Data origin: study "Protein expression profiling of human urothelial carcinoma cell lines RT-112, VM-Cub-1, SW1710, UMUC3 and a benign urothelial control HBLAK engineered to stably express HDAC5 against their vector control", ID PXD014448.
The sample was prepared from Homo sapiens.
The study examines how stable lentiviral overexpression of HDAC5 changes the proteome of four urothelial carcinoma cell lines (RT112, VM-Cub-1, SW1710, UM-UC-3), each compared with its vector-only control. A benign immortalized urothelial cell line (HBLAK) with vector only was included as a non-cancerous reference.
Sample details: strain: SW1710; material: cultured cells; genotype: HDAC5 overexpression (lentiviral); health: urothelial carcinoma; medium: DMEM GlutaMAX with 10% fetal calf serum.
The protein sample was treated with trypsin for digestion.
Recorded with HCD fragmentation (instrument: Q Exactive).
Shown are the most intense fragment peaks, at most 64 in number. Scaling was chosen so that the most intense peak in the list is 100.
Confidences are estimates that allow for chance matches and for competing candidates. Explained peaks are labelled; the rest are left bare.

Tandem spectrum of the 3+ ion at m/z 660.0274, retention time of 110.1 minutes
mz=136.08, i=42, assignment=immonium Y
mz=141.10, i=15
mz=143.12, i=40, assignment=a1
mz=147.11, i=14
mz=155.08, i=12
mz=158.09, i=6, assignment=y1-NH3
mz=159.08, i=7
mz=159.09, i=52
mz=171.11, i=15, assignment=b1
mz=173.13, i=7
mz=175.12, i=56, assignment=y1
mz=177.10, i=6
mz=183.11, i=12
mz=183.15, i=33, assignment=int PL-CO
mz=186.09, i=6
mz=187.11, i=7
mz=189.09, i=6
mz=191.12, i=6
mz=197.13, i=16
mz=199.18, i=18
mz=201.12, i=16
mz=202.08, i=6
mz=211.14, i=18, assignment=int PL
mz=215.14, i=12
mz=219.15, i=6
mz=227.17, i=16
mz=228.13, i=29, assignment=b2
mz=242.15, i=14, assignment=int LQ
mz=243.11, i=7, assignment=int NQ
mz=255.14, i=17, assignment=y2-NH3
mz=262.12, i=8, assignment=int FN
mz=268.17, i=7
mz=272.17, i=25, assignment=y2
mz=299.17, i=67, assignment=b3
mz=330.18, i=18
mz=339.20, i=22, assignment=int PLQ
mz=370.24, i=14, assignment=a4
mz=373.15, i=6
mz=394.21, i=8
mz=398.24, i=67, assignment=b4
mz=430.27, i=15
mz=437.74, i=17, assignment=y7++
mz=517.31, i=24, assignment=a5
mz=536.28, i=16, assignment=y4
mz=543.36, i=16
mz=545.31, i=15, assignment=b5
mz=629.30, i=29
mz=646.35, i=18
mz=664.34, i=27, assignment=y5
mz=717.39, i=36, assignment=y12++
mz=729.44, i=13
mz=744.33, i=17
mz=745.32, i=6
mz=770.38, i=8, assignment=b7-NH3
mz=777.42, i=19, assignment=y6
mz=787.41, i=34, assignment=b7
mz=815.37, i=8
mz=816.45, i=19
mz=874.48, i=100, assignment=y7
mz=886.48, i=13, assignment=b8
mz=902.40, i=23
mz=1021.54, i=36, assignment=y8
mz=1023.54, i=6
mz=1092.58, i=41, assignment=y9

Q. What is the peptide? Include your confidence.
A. [Carbamidomethyl]-LGAVFNQVAFPLQYTPR (0.85)

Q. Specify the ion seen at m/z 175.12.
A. m/z 175.12 represents y1, namely the last residue (R), charge 1+.